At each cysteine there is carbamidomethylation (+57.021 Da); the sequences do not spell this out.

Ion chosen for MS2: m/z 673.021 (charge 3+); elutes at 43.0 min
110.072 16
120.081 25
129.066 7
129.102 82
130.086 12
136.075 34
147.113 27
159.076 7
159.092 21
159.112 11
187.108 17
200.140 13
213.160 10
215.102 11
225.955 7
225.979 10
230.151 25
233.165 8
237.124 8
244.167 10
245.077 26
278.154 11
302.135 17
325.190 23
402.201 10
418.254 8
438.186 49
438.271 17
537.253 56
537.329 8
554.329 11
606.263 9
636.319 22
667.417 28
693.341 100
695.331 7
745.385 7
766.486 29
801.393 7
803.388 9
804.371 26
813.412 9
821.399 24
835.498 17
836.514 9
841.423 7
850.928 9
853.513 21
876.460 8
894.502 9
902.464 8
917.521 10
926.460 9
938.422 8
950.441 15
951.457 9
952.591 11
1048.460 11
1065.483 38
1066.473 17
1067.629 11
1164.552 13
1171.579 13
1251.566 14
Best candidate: TKPNLIVSVDEQGVVCMK
Confidence in the match: confident
Explained intensity: 69%
Bonds covered: 14 of 17
Stretches of unproven order: T1-K2, P3-L5
Identified fragments: {"129.102": "y1-18", "130.086": "y1-17", "147.113": "y1", "159.112": "VS-28 internal", "187.108": "VS internal", "213.160": "IV internal", "215.102": "VD internal", "230.151": "b2", "245.077": "DE internal", "278.154": "y2", "302.135": "SVD internal", "325.190": "PNL internal", "418.254": "b8-18^2", "438.186": "y3", "438.271": "PNLI internal", "537.253": "y4", "554.329": "b5", "636.319": "y5", "667.417": "b6", "693.341": "y6", "766.486": "b7", "804.371": "y7-17", "821.399": "y7", "835.498": "b8-18", "853.513": "b8", "950.441": "y8", "952.591": "b9", "1048.460": "y9-17", "1065.483": "y9", "1067.629": "b10", "1164.552": "y10", "1251.566": "y11"}

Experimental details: Organism(s): Scophthalmus maximus. The sample: material: liver lipid droplets; time: 48 hours post-injection; treatment: PBS injection (control). The proteins were cleaved with trypsin. Instrument = Q Exactive HF; fragmentation = HCD.